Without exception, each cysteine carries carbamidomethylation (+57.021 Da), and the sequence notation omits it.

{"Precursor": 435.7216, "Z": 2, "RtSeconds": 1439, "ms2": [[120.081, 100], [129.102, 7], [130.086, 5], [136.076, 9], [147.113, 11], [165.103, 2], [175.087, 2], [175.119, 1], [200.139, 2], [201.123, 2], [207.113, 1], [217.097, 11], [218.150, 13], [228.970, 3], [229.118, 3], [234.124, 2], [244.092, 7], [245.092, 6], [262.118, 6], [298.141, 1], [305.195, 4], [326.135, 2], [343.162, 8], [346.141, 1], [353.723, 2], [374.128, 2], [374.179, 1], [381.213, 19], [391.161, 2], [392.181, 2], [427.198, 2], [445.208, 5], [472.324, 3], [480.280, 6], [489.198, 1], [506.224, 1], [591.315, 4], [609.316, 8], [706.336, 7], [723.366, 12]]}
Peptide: FNEVYAK
P(correct): 0.99
Other contenders: none
Theoretical neutral mass: 869.4283 Da
Precursor mass error: +0.4 ppm
Share of listed intensity explained: 82%
Bond coverage: 6 of 6
Stretches of unproven order: none
Ions assigned:
F immonium: 120.081
y1-H2O: 129.102
y1-NH3: 130.086
Y immonium: 136.076
y1: 147.113
y2-H2O: 200.139
y2-NH3: 201.123
y2: 218.150
int(EV): 229.118
a2: 234.124
int(NE): 244.092
b2-NH3: 245.092
b2: 262.118
int(NEV): 343.162
y3: 381.213
b3: 391.161
int(EVY): 392.181
y4: 480.280
int(NEVY): 506.224
y5-H2O: 591.315
y6-NH3: 706.336
y6: 723.366

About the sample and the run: Recorded for this sample: organism: Metallosphaera javensis; material: whole cells; treatment: none (host monoculture). The sample was digested using trypsin. Fragmentation: HCD; instrument: Orbitrap Exploris 480.